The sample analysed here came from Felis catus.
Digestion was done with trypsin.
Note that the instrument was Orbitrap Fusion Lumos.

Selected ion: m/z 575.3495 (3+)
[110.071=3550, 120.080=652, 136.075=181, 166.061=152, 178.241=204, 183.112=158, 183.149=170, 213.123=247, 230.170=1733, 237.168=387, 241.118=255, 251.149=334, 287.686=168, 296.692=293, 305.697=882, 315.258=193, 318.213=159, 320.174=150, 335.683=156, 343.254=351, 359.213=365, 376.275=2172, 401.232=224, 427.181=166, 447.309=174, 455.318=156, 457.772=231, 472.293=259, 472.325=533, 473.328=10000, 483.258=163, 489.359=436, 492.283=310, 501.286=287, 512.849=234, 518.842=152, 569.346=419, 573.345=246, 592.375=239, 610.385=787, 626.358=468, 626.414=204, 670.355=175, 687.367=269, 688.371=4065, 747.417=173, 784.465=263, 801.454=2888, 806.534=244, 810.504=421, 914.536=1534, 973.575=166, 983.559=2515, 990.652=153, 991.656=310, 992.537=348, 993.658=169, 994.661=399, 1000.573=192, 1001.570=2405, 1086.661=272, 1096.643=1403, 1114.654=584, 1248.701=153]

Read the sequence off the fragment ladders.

Precursor neutral mass is 1723.027 Da (m/z 575.3495, charge state 3+).

y ladder, read from the C-terminal end, beginning with water plus a proton (19.018):
y1 376.275: +357.257 = K(+229.16)
y2 473.328: +97.053 = P
y3 610.385: +137.057 = H
y5 810.504: +200.119 = a gap that fits L/I + S, or T + V (order open)
From the last y ion up to MH+: 913.53 = an unread stretch

In the b series, reading runs from the N-terminus and begins at a proton (1.007):
b1 359.213: +358.206 = E with the terminal +229.16
b2 472.293: +113.080 = L/I
b3 573.345: +101.052 = T
b4 688.371: +115.026 = D
b5 801.454: +113.083 = L/I
b6 914.536: +113.082 = L/I
b7 1001.570: +87.034 = S
b8 1114.654: +113.084 = L/I
Between the last b ion and the whole peptide (MH+ - H2O): 591.37 = an unread stretch

[TMT6plex]-ELTDLLSLHPK[TMT6plex] matches; calculated mass 1723.029 Da. Telling L from I takes more than these masses.

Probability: 99%
Fragment ions:
- y1, 376.275
- y2, 473.328
- y2++, 237.168
- y3, 610.385
- y3++, 305.697
- y5, 810.504
- y7++, 518.842
- b1, 359.213
- b2, 472.293
- b3, 573.345
- b4, 688.371
- b5, 801.454
- b6, 914.536
- b7, 1001.570
- b8, 1114.654
- b9++, 626.358
- y2-H2O, 455.318
- y3-H2O, 592.375
- b4-H2O, 670.355
- b7-H2O, 983.559
- b8-H2O, 1096.643
- a7, 973.575
- a8, 1086.661
- precursor-H2O+++, 569.346
- internal LH, 251.149
- Imm-H, 110.071
- tag ion, 230.170